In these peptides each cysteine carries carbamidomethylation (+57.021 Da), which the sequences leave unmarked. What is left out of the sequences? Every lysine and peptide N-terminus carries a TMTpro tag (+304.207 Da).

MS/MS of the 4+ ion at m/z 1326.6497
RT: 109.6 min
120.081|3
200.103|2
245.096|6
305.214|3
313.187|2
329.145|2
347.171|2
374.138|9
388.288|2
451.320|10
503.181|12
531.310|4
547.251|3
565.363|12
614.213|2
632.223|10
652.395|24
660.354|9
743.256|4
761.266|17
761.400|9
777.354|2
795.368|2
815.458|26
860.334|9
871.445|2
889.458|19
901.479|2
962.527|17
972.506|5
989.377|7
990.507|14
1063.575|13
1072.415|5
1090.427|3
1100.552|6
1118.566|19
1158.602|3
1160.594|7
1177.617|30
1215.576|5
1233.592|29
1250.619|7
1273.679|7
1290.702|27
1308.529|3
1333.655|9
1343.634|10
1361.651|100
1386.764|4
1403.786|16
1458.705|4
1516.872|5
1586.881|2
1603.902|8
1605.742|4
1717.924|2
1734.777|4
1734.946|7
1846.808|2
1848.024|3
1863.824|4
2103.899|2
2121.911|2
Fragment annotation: y1 +K = 451.32, y2 +N = 565.36, y3 +S = 652.40, y4 +Y = 815.46, y5 +F = 962.53, y6 +T = 1063.58, y7 +N = 1177.62, y8 +I = 1290.70, y9 +I = 1403.79, y10 +L = 1516.87, y11 +S = 1603.90, y12 +M = 1734.95, y13 +L = 1848.02, b2 +PE = 531.31, b3 +E = 660.35, b4 +T = 761.40, b5 +Q = 889.46, b6 +T = 990.51, b7 +Q = 1118.57, b8 +D = 1233.59, b9 +Q = 1361.65, b10 +P = 1458.71, b11 +M(+15.99) = 1605.74, b12 +E = 1734.78, b13 +E = 1863.82, b15 +EE = 2121.91, y7-NH3 = 1160.59, y8-NH3 = 1273.68, y9-NH3 = 1386.76, y11-NH3 = 1586.88, y12-NH3 = 1717.92, b5-H2O = 871.45, b7-H2O = 1100.55, b8-H2O = 1215.58, b9-H2O = 1343.63, b13-NH3 = 1846.81, b15-H2O = 2103.90, a9 = 1333.66, QA internal = 200.10, PM(+15.99) internal = 245.10, IAQ internal = 313.19, QAE internal = 329.15, AFQ internal = 347.17, PM(+15.99)E internal = 374.14, PM(+15.99)EE internal = 503.18, PM(+15.99)EEE internal = 632.22, PM(+15.99)EEEE internal = 761.27, imm(F) = 120.08, cleaved tag = 305.21
Potential peptides:
- PEETQTQDQPM(+15.99)EEEEVETFAFQAEIAQLMSLIINTFYSNK (90%)
- EPETQTQDQPM(+15.99)EEEEVETFAFQAEIAQLMSLIINTFYSNK (5%)
The peaks leave doubt about the order of one residue pair.
Modified residues: oxidation on M11; Monoisotopic mass: 5302.5711 Da; Mass error: -0.3 ppm; Explained intensity: 90%; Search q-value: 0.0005; From protein: Heat shock protein HSP 90-alpha (Hsp90aa1, P82995); Residues: 2-41; Protein's organism: Rattus norvegicus

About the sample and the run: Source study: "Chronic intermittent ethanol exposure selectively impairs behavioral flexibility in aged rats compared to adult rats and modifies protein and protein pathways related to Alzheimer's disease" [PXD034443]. Species sampled: Rattus norvegicus. The sample: material: hippocampus; time: aged (70 weeks old at start); tmt mix: ethanol gavage and water gavage rats; fraction: 5. The protease here was trypsin. MS/MS acquired on Q Exactive HF.